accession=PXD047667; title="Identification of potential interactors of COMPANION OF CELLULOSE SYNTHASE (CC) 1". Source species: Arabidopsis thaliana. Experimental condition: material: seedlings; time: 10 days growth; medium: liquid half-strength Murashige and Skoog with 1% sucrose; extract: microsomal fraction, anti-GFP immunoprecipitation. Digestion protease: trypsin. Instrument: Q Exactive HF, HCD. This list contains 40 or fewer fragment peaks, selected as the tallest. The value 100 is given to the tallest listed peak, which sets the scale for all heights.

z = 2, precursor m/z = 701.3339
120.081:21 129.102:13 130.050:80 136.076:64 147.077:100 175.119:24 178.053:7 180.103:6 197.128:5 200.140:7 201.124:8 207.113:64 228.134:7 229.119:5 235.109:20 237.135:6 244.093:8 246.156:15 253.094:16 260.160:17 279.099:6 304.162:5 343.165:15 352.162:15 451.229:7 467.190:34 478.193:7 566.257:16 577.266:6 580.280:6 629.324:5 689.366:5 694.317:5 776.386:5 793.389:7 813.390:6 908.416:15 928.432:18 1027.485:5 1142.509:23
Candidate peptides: {"AYDQVVHDVDLQ": "near certain, 99%"}
PTMs: none; Calculated mass: 1400.6572 Da; Intensity explained: 73%; Bonds covered: 7 of 11; Peptide ends: one end was not made by the enzyme
Matched peaks:
120.081 21 ?
129.102 13 ?
130.050 80 y1-NH3
136.076 64 immonium Y
147.077 100 y1
175.119 24 ?
178.053 7 ?
180.103 6 ?
197.128 5 ?
200.140 7 int. QV-CO
201.124 8 int. DL-CO
207.113 64 a2
228.134 7 int. QV
229.119 5 int. DL
235.109 20 b2
237.135 6 int. VH
244.093 8 int. DQ
246.156 15 ?
253.094 16 int. HD
260.160 17 y2
279.099 6 int. YD
304.162 5 ?
343.165 15 ?
352.162 15 int. VHD
451.229 7 int. VVHD
467.190 34 int. HDVD
478.193 7 b4
566.257 16 ?
577.266 6 b5
580.280 6 ?
629.324 5 ?
689.366 5 ?
694.317 5 ?
776.386 5 ?
793.389 7 ?
813.390 6 b7
908.416 15 ?
928.432 18 ?
1027.485 5 b9
1142.509 23 b10